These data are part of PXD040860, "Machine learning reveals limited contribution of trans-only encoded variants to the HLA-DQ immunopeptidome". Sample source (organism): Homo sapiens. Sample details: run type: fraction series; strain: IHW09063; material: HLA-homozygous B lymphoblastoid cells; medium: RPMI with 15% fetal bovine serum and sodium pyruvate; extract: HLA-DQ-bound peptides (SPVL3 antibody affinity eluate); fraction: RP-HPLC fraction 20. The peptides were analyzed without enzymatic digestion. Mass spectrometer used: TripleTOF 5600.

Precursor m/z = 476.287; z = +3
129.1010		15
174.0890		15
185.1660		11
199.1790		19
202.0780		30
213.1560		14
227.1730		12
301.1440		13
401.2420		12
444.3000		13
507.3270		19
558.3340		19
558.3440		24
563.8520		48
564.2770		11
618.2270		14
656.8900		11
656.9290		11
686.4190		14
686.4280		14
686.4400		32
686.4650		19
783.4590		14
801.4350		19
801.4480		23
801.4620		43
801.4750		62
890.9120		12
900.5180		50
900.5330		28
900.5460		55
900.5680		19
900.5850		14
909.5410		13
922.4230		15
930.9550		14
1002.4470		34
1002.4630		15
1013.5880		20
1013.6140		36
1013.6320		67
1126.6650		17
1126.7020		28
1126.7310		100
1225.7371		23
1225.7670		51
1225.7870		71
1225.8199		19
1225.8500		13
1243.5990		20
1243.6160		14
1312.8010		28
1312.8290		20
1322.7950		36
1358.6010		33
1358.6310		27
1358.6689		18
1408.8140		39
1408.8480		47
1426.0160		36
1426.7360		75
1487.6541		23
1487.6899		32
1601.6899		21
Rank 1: NSVIIVDKNGRLV
Confidence: high, 99%
PTMs: none
Molecular formula: C62H111N19O19
Explained intensity: 25%
Organism: Homo sapiens
Neutral mass: 1425.839 Da
Residues whose order the peaks leave open: G10-V13
Assignments: 1225.7670 y11 | 563.8520 y10²⁺ | 801.4620 y7 | 1013.6140 y9 | 202.0780 b2 | 1126.7020 y10 | 1312.8010 y12 | 900.5330 y8 | 507.3270 y9²⁺ | 558.3340 y5 | 174.0890 a2 | 783.4590 y7-H2O | 213.1560 y2-H2O | 686.4280 y6 | 301.1440 b3 | 444.3000 y4 | 401.2420 y7²⁺ | 656.8900 y12²⁺